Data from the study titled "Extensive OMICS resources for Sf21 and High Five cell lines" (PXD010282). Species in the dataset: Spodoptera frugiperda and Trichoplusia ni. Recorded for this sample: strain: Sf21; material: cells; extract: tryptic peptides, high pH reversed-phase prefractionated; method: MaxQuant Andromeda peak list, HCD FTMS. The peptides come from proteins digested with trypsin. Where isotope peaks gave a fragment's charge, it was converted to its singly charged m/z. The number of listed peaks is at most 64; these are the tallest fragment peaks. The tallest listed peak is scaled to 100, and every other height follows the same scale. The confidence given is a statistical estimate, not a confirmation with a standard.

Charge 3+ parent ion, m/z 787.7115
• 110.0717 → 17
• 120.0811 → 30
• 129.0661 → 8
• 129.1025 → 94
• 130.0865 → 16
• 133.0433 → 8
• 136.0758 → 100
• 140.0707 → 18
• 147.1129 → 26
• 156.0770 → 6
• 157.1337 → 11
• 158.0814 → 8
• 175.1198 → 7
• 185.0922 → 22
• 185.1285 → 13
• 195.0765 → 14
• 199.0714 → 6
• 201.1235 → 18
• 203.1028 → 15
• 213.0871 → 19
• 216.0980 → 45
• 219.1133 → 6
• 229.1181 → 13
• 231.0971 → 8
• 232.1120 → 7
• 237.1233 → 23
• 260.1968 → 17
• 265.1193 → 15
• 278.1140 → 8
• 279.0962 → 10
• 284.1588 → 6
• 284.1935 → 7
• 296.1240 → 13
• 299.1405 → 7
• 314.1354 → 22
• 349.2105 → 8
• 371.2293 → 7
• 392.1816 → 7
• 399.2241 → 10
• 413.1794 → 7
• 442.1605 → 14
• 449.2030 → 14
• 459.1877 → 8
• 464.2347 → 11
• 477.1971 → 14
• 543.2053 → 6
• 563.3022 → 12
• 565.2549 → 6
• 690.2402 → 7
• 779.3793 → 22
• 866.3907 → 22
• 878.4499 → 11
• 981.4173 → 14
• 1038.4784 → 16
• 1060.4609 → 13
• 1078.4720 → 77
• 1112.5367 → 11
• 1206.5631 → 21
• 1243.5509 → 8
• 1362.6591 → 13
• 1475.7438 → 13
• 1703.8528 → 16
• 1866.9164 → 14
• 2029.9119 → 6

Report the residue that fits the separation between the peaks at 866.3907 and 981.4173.
The match is asparagine (N) with deamidation: gap 115.0266, residue mass 115.0269.

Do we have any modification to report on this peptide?
Yes, list deamidation on N13 and carbamidomethylation on C14.

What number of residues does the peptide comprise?
20 residues long.

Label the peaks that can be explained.
  147.1129 y1
  260.1968 y2
  866.3907 y7
  981.4173 y8
  1078.4720 y9
  1206.5631 y10
  1362.6591 y12
  1475.7438 y13
  1703.8528 y15
  1866.9164 y16
  231.0971 b2
  129.1025 y1-H2O
  130.0865 y1-NH3
  371.2293 y3-H2O
  1060.4609 y9-H2O
  213.0871 b2-H2O
  314.1354 b3-H2O
  477.1971 b4-H2O
  1038.4784 b9-H2O
  203.1028 a2
  201.1235 internal DI-CO
  229.1181 internal DI
  237.1233 internal TY-CO
  265.1193 internal TY
  279.0962 internal YD
  392.1816 internal YDI
  399.2241 internal DILG
  442.1605 internal YYD
  543.2053 internal TYYD
  690.2402 internal PN(deam)C(cam)TTD
  133.0433 C(cam) immonium
  136.0758 Y immonium

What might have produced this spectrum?
ETTYYDILGVKPN(deam)C(cam)TTDELK
Estimated confidence: confident

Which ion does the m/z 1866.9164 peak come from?
The identity of the m/z 1866.9164 peak is y16: the last 16 residues (YDILGVKPNCTTDELK), charge 1+.